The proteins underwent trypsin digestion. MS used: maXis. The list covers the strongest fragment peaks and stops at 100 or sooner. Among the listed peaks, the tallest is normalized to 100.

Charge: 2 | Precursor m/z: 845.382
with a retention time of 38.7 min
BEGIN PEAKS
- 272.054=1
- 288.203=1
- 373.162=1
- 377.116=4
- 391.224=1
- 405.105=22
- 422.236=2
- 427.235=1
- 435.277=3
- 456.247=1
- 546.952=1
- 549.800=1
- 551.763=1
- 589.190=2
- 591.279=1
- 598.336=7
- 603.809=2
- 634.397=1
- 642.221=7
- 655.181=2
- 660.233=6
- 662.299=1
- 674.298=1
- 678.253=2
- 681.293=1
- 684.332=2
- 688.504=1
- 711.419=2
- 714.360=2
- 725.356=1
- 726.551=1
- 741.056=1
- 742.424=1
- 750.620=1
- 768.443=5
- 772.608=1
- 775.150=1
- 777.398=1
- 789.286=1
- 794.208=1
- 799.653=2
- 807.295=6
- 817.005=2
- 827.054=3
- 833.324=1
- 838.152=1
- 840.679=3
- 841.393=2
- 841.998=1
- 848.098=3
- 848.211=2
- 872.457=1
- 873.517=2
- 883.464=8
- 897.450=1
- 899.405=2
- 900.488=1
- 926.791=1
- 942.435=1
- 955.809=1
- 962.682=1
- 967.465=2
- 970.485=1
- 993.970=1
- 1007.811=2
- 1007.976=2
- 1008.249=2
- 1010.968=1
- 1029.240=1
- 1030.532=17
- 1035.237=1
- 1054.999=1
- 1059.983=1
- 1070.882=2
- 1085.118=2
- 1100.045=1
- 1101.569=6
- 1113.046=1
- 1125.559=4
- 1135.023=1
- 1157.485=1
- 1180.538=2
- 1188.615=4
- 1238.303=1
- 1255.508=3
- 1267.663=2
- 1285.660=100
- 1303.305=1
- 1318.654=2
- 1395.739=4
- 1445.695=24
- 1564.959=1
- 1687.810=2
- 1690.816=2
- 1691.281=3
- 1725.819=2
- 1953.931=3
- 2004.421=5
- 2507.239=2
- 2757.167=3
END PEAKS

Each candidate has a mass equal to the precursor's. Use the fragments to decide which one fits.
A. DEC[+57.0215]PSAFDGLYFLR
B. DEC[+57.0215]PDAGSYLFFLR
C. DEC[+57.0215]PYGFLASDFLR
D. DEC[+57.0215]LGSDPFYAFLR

The answer is A. Ion types: b and y; matched: 16 for A, 7 for B, 7 for C and 6 for D.

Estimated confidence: 0.99
Peak assignments: 288.203 is y2, 435.277 is y3, 598.336 is y4, 711.419 is y5, 768.443 is y6, 883.464 is y7, 1030.532 is y8, 1101.569 is y9, 1188.615 is y10, 1285.660 is y11, 1445.695 is y12, 405.105 is b3, 589.190 is b5, 660.233 is b6, 807.295 is b7, 1255.508 is b11, 1267.663 is y11-H2O, 642.221 is b6-H2O, 789.286 is b7-H2O, 377.116 is a3